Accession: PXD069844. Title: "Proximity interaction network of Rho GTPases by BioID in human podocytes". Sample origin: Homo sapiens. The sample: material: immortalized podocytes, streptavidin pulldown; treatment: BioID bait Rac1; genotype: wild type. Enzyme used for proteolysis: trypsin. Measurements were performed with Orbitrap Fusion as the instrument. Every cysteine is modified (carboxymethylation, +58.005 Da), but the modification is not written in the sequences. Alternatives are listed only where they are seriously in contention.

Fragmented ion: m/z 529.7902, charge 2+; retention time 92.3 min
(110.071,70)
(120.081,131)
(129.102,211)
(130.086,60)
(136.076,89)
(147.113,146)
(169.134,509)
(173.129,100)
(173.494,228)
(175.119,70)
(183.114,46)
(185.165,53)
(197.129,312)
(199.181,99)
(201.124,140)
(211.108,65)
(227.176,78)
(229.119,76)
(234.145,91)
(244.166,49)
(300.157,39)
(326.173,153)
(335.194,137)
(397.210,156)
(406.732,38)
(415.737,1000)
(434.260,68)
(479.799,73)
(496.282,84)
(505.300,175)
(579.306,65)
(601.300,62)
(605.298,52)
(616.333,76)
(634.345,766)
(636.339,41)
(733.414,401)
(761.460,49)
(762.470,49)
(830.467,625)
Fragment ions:
y1 +K	147.113
y2 +S	234.145
y3 +T	335.194
y4 +V	434.260
y5 +A	505.300
y6 +E	634.345
y7 +V	733.414
y8 +P	830.467
y8++	415.737
b2 +[Formyl]-TV	229.119
b3 +P	326.173
y1-H2O	129.102
y1-NH3	130.086
y6-H2O	616.333
y8-H2O++	406.732
b2-H2O	211.108
a2	201.124
internal-VP-CO	169.134
internal-VP	197.129
internal-VEA	300.157
internal-PVEA	397.210
internal-PVEAV	496.282
Proposed peptide: [Formyl]-TVPVEAVTSK
Confidence: fairly high, 85%
Also possible: anything else [very low, 15%]
Molecular formula: C46H79N11O17 | Calculated mass: 1057.5655 Da | Error: +0.3 ppm | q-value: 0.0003 | Source protein: Src substrate cortactin (CTTN, Q14247) | Protein positions: 337-346 | Observed mass: 1057.566 Da